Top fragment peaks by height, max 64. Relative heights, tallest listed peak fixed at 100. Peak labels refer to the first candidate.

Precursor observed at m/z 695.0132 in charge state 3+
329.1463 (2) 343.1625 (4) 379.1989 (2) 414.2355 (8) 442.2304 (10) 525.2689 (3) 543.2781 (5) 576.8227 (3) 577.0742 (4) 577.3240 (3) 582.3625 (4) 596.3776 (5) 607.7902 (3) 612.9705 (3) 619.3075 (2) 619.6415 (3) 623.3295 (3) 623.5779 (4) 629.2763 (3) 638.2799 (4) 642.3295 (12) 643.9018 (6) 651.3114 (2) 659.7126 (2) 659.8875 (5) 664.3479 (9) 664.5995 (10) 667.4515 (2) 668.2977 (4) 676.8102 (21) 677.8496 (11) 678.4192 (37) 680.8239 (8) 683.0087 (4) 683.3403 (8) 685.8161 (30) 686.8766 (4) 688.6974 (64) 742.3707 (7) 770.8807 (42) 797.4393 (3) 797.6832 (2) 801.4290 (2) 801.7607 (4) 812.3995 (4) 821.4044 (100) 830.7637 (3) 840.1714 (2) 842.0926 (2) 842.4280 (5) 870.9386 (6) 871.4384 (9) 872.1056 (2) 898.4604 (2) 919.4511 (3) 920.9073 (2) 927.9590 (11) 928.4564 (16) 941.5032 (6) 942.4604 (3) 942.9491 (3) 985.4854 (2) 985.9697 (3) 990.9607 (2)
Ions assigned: 898.4604: y8; 642.3295: y12^2+; 677.8496: y13^2+ +A; 742.3707: y14^2+ +E; 770.8807: y15^2+ +G; 821.4044: y16^2+ +T; 870.9386: y17^2+ +V; 927.9590: y18^2+ +N; 343.1625: b3 +LDN; 442.2304: b4 +V; 543.2781: b5 +T; 812.3995: y16-H2O^2+; 919.4511: y18-NH3^2+; 525.2689: b5-H2O; 414.2355: a4; 329.1463: internal-DNV; 871.4384: y17^2+ isotope; 928.4564: y18^2+ isotope
Sequences that fit:
  LDNVTGEAGTNIGGMLEHVR (90%)
Elemental formula: C86H143N27O31S | Calculated mass: 2082.0164 Da | Mass error: +0.7 ppm | Stretches of unproven order: L1-D2, G9-I12, G13-R20

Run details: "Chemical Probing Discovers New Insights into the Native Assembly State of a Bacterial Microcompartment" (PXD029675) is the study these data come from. The analysed material came from Salmonella enterica subsp. enterica serovar Typhimurium str. LT2. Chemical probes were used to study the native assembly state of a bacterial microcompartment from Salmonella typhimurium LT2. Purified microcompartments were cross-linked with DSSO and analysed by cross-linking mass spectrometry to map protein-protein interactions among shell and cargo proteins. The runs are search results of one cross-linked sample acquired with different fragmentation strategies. Sample details: strain: LT2; treatment: DSSO cross-linker. Proteolytic enzyme: trypsin. Instrument: Orbitrap Fusion Lumos, CID.